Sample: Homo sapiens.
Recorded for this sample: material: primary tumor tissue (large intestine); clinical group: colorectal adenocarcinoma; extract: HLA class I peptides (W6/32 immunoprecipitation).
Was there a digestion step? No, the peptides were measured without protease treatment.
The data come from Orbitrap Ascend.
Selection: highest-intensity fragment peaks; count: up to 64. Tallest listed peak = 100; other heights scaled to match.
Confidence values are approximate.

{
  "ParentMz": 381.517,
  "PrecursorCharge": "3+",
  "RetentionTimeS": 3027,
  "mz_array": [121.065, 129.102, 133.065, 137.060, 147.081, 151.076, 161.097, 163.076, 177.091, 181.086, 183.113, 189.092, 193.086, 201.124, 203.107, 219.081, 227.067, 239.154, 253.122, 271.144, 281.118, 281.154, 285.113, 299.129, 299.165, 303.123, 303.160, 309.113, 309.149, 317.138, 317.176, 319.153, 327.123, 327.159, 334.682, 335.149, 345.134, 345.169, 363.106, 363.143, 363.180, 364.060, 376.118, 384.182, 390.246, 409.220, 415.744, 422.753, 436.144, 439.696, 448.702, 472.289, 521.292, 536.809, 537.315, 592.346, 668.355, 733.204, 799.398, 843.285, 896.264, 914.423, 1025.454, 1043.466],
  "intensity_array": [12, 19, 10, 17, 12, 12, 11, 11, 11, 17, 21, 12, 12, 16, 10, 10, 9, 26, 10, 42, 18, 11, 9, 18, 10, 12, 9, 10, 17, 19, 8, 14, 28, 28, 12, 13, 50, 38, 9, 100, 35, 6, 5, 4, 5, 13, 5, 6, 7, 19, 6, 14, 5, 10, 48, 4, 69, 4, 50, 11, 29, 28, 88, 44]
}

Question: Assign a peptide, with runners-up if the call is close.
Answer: VEDMMKRSF
ID confidence: very strong, 99%

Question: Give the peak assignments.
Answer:
- 1025.454: y8-H2O
- 668.355: y5
- 799.398: y6
- 537.315: y4
- 1043.466: y8
- 914.423: y7
- 201.124: a2
- 409.220: y3
- 334.682: y5++
- 253.122: y2
- 376.118: internal EDM

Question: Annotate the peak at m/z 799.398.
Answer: m/z 799.398 corresponds to y6, i.e. the last 6 residues (MMKRSF), charge 1+.

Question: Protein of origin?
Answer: Superkiller complex protein 2 (SKIC2, Q15477), residues 762 to 770.

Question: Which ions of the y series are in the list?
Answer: y2, y3, y4, y5, y6, y7 and y8.